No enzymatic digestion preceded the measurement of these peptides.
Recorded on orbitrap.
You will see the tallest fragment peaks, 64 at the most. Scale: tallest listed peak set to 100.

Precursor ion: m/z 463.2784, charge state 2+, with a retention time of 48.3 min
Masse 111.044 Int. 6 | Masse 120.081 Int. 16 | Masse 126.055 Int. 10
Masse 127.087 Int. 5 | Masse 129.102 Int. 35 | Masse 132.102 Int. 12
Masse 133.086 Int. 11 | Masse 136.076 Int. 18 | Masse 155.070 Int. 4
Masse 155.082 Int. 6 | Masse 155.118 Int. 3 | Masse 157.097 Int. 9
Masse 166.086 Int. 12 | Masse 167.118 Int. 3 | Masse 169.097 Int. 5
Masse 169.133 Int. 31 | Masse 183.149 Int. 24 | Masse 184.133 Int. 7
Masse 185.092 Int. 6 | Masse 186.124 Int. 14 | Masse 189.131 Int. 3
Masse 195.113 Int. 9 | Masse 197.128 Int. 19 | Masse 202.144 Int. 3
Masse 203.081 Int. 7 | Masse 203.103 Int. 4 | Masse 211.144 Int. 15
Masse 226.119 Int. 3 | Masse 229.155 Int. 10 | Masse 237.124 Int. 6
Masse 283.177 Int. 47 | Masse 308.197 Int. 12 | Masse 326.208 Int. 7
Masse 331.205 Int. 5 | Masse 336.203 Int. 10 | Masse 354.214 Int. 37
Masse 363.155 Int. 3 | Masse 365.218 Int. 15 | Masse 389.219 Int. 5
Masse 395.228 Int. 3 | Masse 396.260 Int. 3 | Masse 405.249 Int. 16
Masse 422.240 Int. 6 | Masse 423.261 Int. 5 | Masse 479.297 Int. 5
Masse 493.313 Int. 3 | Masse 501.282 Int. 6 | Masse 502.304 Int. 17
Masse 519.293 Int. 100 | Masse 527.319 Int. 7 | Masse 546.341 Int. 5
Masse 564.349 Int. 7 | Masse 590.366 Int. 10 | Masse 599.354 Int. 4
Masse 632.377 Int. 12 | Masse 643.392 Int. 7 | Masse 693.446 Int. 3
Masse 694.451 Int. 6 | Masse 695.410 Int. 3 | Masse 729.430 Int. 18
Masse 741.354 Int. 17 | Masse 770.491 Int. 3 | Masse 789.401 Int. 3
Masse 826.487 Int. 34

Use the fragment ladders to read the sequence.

The precursor m/z of 463.2784 at charge 2+ translates to a neutral mass of 924.542 Da.

y fragments, read from the C-terminus, starting with one water and one proton (19.018):
y1 166.086: +147.068 = F
y2 237.124: +71.038 = A
y3 365.218: +128.094 = K
y4 422.240: +57.022 = G
y5 519.293: +97.053 = P
y6 632.377: +113.084 = L/I
y7 729.430: +97.053 = P
y8 826.487: +97.057 = P
Mass difference, last y ion to MH+: 99.06 = V

Match: VPPLPGKAF, calculated mass 924.543 Da. Telling L from I takes more than these masses.

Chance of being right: 0.99
Ion assignments:
y_1: 166.086
y_2: 237.124
y_3: 365.218
y_4: 422.240
y_5: 519.293
y_6: 632.377
y_7: 729.430
y_8: 826.487
b_2: 197.128
a_2: 169.133
internal-PGK: 283.177
internal-PPL: 308.197
internal-PGKA: 354.214
internal-LPGK: 396.260
internal-PPLP: 405.249
internal-PLPGK: 493.313
internal-PLPGKA: 564.349
internal-PPLPGK: 590.366
Imm-F: 120.081